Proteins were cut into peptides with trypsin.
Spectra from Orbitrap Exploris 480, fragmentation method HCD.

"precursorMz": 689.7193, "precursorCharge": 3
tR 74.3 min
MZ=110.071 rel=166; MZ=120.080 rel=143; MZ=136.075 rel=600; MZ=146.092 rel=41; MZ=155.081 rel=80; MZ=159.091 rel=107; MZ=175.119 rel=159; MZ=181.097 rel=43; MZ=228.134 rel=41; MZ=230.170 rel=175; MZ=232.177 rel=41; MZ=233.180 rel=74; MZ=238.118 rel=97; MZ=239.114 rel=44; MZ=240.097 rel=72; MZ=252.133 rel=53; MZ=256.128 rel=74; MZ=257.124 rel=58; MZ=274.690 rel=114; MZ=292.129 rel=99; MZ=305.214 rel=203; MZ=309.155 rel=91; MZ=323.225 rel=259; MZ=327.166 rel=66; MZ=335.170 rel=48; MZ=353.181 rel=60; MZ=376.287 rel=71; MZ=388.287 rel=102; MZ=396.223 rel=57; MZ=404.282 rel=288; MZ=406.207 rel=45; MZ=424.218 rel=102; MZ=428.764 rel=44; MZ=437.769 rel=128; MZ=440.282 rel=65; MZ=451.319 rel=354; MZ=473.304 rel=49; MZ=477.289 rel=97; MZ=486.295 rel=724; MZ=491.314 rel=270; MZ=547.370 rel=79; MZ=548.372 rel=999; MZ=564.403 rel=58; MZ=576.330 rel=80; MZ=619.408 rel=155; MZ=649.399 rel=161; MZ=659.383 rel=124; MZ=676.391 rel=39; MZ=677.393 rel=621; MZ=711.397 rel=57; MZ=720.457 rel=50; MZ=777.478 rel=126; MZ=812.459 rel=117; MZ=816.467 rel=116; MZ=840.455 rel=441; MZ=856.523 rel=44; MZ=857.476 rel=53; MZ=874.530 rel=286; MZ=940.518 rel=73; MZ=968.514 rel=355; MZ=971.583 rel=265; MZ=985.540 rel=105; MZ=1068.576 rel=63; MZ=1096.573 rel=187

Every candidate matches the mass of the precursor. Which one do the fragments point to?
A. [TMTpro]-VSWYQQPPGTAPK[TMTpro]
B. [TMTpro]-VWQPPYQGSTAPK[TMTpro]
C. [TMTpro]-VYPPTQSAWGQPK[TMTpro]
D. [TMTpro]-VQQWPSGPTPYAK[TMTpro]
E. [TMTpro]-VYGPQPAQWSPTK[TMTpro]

Answer: A

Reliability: confident, 99%
Matched peaks: 548.372 = y(2); 486.295 = y(7)++; 677.393 = b(3); 136.075 = Imm-Y; 840.455 = b(4); 968.514 = b(5); 451.319 = y(1); 404.282 = b(1); 874.530 = y(6); 491.314 = b(2); 971.583 = y(7); 305.214 = whole tag; 1096.573 = b(6); 649.399 = a(3); 619.408 = y(3); 437.769 = y(6)++; 777.478 = y(5); 659.383 = b(3)-H2O; 812.459 = a(4); 274.690 = y(2)++; 159.091 = Imm-W; 424.218 = internal PPGTA; 292.129 = internal YQ; 238.118 = internal PGT-H2O; 477.289 = y(7)-H2O++; 155.081 = internal PG; 256.128 = internal PGT; 940.518 = a(5); 376.287 = a(1); 327.166 = internal PGTA; 1068.576 = a(6); 353.181 = internal PPGT; 257.124 = internal QQ; 252.133 = internal PPG; 720.457 = y(4); 473.304 = b(2)-H2O; 856.523 = y(6)-H2O; 428.764 = y(6)-H2O++